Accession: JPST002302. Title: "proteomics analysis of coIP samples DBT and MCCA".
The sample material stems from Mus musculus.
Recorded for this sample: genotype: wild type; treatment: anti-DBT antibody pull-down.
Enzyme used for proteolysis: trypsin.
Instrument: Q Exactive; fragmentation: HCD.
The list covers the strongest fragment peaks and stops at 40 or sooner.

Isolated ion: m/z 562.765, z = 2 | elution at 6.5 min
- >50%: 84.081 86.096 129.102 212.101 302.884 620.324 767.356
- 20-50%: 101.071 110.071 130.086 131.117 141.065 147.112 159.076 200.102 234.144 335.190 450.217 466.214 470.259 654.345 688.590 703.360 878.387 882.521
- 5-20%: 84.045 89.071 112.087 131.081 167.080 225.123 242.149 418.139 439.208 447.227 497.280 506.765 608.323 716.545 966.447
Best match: GTAQM(ox)GIDTSK
Confidence in the match: 0.99
Modifications: oxidation on M5
Formula: C44H77N13O19S
Explained intensity: 66%
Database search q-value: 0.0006
Taxon: Mus musculus
Measured neutral mass: 1123.515 Da
Peaks accounted for: 84.045 [immonium Q-NH3], 84.081 [immonium K-NH3], 86.096 [immonium L/I], 101.071 [immonium Q], 129.102 [y(1)-H2O], 130.086 [y(1)-NH3], 131.081 [a(2)], 141.065 [b(2)-H2O], 147.112 [y(1)], 159.076 [b(2)], 200.102 [internal AQ], 212.101 [b(3)-H2O], 234.144 [y(2)], 335.190 [y(3)], 439.208 [y(8)-H2O++], 450.217 [y(4)], 620.324 [y(6)], 703.360 [y(7)-CH4SO], 767.356 [y(7)], 878.387 [y(8)-NH3], 966.447 [y(9)]